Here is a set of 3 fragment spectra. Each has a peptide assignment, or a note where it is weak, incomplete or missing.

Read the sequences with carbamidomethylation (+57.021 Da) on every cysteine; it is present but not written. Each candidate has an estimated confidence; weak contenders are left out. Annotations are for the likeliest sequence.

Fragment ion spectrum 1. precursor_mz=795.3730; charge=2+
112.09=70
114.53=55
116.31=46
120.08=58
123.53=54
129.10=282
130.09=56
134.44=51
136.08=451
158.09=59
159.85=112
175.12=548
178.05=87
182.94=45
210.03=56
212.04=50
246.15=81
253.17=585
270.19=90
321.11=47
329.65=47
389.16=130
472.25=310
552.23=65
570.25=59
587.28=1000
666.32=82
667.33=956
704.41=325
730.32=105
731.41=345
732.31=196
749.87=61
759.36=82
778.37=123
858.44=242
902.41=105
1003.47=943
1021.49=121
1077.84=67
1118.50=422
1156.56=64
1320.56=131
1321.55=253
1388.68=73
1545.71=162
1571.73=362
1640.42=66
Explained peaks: R-NH3 immonium = 112.09, Y immonium = 136.08, y1-NH3 = 158.09, y1 = 175.12, y2 = 246.15, b2-NH3 = 253.17, b2 = 270.19, y3-NH3 = 389.16, b4 = 472.25, y4-NH3 = 552.23, b5-NH3 = 570.25, b5 = 587.28, y12-NH3++ = 730.32, y5 = 732.31, b7 = 759.36, b8 = 858.44, y7 = 902.41, y8 = 1003.47, b9 = 1021.49, y9 = 1118.50, y11 = 1320.56
Best hit: LRSDDTAVYYCAR, 0.99
Intensity explained: 59% | Cleavages seen: 9 of 12 | Order taken from the database: L1-R2, S3-D4, Y10-C11

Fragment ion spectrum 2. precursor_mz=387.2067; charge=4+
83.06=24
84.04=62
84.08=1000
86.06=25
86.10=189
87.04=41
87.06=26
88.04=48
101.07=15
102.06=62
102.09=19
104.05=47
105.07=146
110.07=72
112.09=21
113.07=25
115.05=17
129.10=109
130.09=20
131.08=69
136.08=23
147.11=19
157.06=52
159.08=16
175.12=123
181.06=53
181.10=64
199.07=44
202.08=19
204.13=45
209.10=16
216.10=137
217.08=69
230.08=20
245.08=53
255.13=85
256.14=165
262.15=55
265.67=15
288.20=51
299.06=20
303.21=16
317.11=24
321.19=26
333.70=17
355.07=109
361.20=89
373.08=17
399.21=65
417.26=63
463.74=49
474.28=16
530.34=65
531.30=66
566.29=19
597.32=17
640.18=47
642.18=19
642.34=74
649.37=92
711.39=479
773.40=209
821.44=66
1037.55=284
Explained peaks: E-H2O immonium = 84.04, L/I immonium = 86.10, D immonium = 88.04, a1 = 101.07, E immonium = 102.06, M immonium = 104.05, R-NH3 immonium = 112.09, y1 = 175.12, y4++ = 265.67, y2 = 288.20, y4 = 530.34, b6 = 773.40
Best hit: QRM[+15.9949]IEVQDELLR, 0.90
Intensity explained: 18% | Cleavages seen: 4 of 11 | Order taken from the database: Q1-V6, Q7-D8, E9-L10

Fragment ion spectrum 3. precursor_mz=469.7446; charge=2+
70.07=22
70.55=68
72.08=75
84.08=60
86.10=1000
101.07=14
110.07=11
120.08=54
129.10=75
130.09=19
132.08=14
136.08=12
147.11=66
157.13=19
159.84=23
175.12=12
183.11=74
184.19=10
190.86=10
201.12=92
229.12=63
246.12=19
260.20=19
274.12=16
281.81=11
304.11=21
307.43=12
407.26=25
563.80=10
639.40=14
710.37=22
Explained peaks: K-NH3 immonium = 84.08, L/I immonium = 86.10, F immonium = 120.08, y1-H2O = 129.10, y1-NH3 = 130.09, y1 = 147.11, a2 = 201.12, b2 = 229.12, y2 = 260.20, int SSE = 304.11, y3 = 407.26, y6 = 710.37
Best hit: LDSSEFLK, 0.65

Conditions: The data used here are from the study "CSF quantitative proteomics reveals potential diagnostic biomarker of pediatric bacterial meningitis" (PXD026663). Species: Homo sapiens. Digested with trypsin. Spectra from Q Exactive. Fragments with a clear isotope pattern were recalculated as singly charged ions.